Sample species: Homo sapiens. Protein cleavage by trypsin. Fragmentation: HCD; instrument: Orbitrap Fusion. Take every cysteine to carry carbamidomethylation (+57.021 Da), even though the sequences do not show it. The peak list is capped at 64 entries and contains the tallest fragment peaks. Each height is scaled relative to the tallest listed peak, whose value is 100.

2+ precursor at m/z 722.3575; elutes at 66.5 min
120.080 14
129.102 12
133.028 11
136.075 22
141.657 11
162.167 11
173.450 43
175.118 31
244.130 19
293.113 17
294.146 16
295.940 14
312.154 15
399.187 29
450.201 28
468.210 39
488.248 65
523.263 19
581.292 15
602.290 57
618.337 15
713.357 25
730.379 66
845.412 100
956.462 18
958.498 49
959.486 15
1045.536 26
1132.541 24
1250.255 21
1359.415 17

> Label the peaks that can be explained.
845.412 is y7, 730.379 is y6, 488.248 is y4, 602.290 is y5, 958.498 is y8, 468.210 is b5-H2O, 175.118 is y1, 399.187 is b4, 1045.536 is y9, 713.357 is prec-H2O 2+, 1132.541 is y10, 523.263 is y9 2+, 244.130 is int(DK), 956.462 is b9, 294.146 is b3-H2O, 312.154 is b3, 581.292 is b6-H2O

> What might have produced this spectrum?
1) (pyro)-QSLSSIDKNPSER, confident

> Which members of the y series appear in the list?
y1, y4, y5, y6, y7, y8, y9 and y10.

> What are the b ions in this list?
b3, b4 and b9.

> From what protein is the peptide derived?
Brefeldin A-inhibited guanine nucleotide-exchange protein 2 (ARFGEF2, Q9Y6D5), residues 1510 to 1522.